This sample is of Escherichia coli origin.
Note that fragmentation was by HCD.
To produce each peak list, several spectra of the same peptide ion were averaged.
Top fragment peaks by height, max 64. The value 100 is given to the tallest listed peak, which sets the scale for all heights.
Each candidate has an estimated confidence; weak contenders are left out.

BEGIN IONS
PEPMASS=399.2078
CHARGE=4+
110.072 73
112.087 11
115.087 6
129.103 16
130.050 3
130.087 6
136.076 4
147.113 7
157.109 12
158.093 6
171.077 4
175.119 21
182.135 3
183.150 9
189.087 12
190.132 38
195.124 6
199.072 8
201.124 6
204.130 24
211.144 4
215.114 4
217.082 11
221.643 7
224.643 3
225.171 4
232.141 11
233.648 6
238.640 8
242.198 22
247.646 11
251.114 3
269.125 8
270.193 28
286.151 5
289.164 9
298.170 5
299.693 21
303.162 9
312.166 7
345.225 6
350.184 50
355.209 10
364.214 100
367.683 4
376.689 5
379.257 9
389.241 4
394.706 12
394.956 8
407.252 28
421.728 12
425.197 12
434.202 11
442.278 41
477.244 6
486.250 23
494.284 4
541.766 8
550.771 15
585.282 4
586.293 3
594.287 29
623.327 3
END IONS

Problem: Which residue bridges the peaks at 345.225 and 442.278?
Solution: The spacing comes out at 97.053. That corresponds to proline (P), residue mass 97.053.

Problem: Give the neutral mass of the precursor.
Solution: Neutral mass = 4 × (m/z − 1.00728) = 1592.802 Da.

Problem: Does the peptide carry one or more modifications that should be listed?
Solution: No reportable modification.

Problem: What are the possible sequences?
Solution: {"RIHSEEDERPIGR": "99%"}

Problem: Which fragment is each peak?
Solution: 175.119 (y1), 232.141 (y2), 345.225 (y3), 442.278 (y4), 221.643 (y4 2+), 299.693 (y5 2+), 364.214 (y6 2+), 421.728 (y7 2+), 486.250 (y8 2+), 550.771 (y9 2+), 594.287 (y10 2+), 270.193 (b2), 407.252 (b3), 204.130 (b3 2+), 494.284 (b4), 247.646 (b4 2+), 623.327 (b5), 312.166 (b5 2+), 376.689 (b6 2+), 434.202 (b7 2+), 157.109 (y1-H2O), 158.093 (y1-NH3), 215.114 (y2-NH3), 355.209 (y6-H2O 2+), 541.766 (y9-H2O 2+), 585.282 (y10-H2O 2+), 389.241 (b3-H2O), 195.124 (b3-H2O 2+), 238.640 (b4-H2O 2+), 303.162 (b5-H2O 2+), 367.683 (b6-H2O 2+), 425.197 (b7-H2O 2+), 242.198 (a2), 379.257 (a3), 394.706 (prec-H2O 4+), 394.956 (prec-NH3 4+), 183.150 (internal-PI-CO), 189.087 (internal-SE-CO), 199.072 (internal-SE-H2O), 211.144 (internal-PI), 217.082 (internal-SE), 286.151 (internal-ER), 110.072 (immonium H), 112.087 (immonium R-NH3)

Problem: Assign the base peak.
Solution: The peak at m/z 364.214 belongs to y6 2+, i.e. the last 6 residues (ERPIGR), charge 2+.

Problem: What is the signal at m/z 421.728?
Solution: It is y7 2+ at m/z 421.728: the last 7 residues (DERPIGR), charge 2+.